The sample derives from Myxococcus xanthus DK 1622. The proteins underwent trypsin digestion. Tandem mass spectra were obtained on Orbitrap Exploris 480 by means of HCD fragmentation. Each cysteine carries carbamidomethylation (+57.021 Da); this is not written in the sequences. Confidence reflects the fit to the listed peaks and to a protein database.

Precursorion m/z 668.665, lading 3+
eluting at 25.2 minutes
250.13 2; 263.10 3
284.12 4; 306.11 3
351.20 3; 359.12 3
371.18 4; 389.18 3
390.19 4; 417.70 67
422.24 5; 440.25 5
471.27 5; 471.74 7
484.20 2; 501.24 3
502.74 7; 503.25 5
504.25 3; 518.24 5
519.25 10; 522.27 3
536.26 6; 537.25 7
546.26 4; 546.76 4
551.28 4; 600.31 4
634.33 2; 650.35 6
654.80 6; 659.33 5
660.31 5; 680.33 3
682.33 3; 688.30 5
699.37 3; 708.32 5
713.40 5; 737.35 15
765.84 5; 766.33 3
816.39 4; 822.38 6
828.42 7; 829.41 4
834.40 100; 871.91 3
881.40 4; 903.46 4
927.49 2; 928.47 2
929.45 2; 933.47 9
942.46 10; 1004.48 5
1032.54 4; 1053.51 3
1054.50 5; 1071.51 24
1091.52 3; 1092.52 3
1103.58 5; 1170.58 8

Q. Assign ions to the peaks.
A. y3 +GFK 351.20, y4 +A 422.24, y5 +E 551.28, y6 +E 680.33, y7 +G 737.35, y8 +P 834.40, y8^2 417.70, y9 +V 933.47, b4 471.27, b5 +E 600.31, b6 +I 713.40, b8 +ND 942.46, b8^2 471.74, b9 +E 1071.51, b9^2 536.26, b10 +V 1170.58, b11^2 +P 634.33, b17^2 929.45, y8-H2O 816.39, b9-H2O 1053.51, b9-NH3 1054.50, int(PGE) 284.12, int(NDE) 359.12, int(PGEEA) 484.20

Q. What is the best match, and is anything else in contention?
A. GWKVEINDEVPGEEAGFK [confident]

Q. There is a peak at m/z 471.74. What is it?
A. m/z 471.74 is labelled b8^2, which refers to the first 8 residues (GWKVEIND), charge 2+.

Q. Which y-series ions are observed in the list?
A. y3, y4, y5, y6, y7, y8 and y9.

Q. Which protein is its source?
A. Peptide chain release factor 2 (prfB, Q1D377), residues 158 to 175.